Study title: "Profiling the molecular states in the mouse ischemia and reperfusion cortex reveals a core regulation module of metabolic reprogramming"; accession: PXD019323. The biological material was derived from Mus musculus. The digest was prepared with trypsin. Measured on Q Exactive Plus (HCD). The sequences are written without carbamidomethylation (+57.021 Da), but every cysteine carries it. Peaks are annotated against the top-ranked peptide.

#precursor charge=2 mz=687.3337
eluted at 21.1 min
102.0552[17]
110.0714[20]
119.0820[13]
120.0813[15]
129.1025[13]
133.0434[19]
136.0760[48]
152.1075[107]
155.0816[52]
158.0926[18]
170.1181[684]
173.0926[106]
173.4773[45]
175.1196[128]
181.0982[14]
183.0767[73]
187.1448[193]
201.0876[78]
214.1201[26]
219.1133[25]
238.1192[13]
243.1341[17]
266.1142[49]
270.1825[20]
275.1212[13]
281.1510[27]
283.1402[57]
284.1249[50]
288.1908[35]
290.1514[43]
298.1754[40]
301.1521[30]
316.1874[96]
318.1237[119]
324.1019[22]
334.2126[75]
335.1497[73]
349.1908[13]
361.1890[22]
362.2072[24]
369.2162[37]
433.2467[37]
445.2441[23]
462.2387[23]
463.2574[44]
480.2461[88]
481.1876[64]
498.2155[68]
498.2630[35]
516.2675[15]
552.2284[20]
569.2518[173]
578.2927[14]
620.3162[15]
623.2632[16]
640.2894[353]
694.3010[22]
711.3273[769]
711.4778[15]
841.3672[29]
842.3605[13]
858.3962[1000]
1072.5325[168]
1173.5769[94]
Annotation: 858.3962 is y7 | 711.3273 is y6 | 640.2894 is y5 | 569.2518 is y4 | 1072.5325 is y8 | 175.1196 is y1 | 318.1237 is y2-NH3 | 173.0926 is a2 | 316.1874 is internal TK(hib) | 1173.5769 is y9 | 201.0876 is b2 | 334.2126 is internal K(hib)F-CO | 183.0767 is b2-H2O | 335.1497 is y2 | 498.2155 is y3 | 481.1876 is y3-NH3 | 284.1249 is b3-H2O | 136.0760 is immonium Y | 463.2574 is internal TK(hib)F | 290.1514 is internal FAA | 298.1754 is internal TK(hib)-H2O | 433.2467 is internal K(hib)FA | 498.2630 is b4-H2O | 288.1908 is internal TK(hib)-CO | 841.3672 is y7-NH3 | 214.1201 is internal AAA | 219.1133 is internal FA | 362.2072 is internal K(hib)F | 445.2441 is internal TK(hib)F-H2O | 324.1019 is internal YC | 694.3010 is y6-NH3 | 361.1890 is internal FAAA | 552.2284 is y4-NH3 | 133.0434 is immonium C(cam) | 158.0926 is y1-NH3 | 102.0552 is a1 | 623.2632 is y5-NH3 | 516.2675 is b4 | 120.0813 is immonium F
Candidates, best first:
1) EATK(hib)FAAAYCR [very likely]
Elemental formula: C60H92N16O19S | Theoretical neutral mass: 1372.6445 Da | Error: +6.0 ppm | From protein: Pyruvate dehydrogenase E1 component subunit alpha, somatic form, mitochondrial (Pdha1, P35486) | Location: 264-274 | Protein's organism: Mus musculus | Measured neutral mass: 1372.653 Da